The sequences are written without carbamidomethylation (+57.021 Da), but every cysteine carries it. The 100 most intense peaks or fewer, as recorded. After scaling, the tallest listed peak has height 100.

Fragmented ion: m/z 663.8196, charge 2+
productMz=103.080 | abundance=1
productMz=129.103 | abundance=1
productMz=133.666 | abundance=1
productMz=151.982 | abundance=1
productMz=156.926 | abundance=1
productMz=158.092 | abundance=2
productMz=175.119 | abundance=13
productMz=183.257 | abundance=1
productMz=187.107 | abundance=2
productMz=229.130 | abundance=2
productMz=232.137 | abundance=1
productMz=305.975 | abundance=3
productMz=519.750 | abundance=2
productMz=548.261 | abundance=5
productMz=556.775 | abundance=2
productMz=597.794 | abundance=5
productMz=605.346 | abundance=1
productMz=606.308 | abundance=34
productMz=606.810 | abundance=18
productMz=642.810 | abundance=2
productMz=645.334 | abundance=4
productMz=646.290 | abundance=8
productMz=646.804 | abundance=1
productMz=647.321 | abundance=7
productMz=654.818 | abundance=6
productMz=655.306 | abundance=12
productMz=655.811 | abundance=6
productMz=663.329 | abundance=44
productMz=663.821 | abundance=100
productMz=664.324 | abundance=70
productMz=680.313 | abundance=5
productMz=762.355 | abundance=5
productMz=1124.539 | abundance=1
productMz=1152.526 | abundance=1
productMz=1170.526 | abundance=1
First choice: DVGHRDQMAAAR (good, 90%)
PTMs: none
Elemental formula: C52H87N21O18S
Monoisotopic mass: 1325.6259 Da
Error: -0.9 ppm
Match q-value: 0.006
Source protein: Catenin alpha-1 (CTNNA1, P35221)
Protein positions: 200-211
Species: Homo sapiens
Measured neutral mass: 1325.625 Da
Annotated peaks:
precursor^2+ 663.821
precursor^2+ M+1 664.324
y11^2+ 606.308
y11^2+ M+1 606.810
y1 175.119
precursor-NH3^2+ 655.306
y6 647.321
precursor-NH3^2+ M+1 655.811
precursor-H2O^2+ 654.818
y7 762.355
y11-NH3^2+ 597.794
b5-NH3 548.261
b6 680.313
a2 187.107
y1-NH3 158.092
y9-NH3^2+ 519.750
y10^2+ 556.775
y2-NH3 229.130
b11 1152.526

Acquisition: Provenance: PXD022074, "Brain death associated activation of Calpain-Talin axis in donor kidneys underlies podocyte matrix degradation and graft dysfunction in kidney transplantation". Source species: Homo sapiens. The sample: run type: fraction series; material: kidney cortex biopsy, pooled; fraction: gel slice 08. Enzyme: trypsin. Tandem mass spectra were obtained on Q Exactive HF.